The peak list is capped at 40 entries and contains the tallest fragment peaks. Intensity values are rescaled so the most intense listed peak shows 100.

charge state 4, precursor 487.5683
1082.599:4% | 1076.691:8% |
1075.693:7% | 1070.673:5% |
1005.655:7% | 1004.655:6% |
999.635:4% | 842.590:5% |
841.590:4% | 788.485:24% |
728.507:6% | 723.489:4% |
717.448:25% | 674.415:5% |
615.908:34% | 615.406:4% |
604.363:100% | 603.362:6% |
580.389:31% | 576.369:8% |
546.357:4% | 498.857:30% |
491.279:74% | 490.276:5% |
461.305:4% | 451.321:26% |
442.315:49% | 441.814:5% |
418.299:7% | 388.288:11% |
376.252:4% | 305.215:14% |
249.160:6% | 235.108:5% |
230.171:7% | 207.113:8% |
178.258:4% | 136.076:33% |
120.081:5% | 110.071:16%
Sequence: (+304.21)-ADLIAYLK(+304.21)K(+304.21)
Posterior probability: 0.99
Calculated mass: 1946.2386 Da; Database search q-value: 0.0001; Source protein: Cytochrome c, somatic (Cycs, P62897); Position in protein: 93-101; Protein's organism: Mus musculus; Observed mass: 1946.244 Da
Fragment annotation: 451.321 y1; 442.315 y2 2+; 498.857 y3 2+; 580.389 y4 2+; 615.908 y5 2+; 376.252 b1; 491.279 b2; 604.363 b3; 717.448 b4; 788.485 b5; 576.369 a3; 207.113 int AY-CO; 235.108 int AY; 136.076 imm Y; 305.215 whole tag

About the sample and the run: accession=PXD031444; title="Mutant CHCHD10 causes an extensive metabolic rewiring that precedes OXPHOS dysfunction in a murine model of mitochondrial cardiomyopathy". The sample was taken from Mus musculus. Experimental condition: material: heart. Enzyme: trypsin. Measured on Orbitrap Fusion Lumos (HCD).